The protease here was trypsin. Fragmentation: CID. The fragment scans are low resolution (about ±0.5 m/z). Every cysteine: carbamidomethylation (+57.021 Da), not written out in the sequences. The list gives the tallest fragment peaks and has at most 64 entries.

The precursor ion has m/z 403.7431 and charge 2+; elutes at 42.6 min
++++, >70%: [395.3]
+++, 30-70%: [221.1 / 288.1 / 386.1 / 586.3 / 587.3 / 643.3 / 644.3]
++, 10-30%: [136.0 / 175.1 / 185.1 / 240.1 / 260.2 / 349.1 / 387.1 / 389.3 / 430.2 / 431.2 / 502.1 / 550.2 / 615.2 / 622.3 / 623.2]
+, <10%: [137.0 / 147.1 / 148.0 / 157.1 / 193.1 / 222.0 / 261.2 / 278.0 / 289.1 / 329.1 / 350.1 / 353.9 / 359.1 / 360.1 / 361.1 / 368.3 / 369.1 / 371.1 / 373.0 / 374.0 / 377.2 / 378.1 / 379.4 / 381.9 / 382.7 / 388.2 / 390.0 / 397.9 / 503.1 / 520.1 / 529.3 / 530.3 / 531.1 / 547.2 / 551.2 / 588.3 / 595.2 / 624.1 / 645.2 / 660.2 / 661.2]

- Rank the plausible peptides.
  YGGVAVLK
How sure: 99%

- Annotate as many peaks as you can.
  147.1: y1, 260.2: y2, 586.3: y6, 643.3: y7, 221.1: b2, 278.0: b3, 377.2: b4, 547.2: b6, 193.1: a2, 430.2: y4 or b5-18, 529.3: y5 or b6-18

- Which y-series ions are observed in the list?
  y1, y2, y6 and y7.

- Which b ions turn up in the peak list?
  b2, b3, b4 and b6.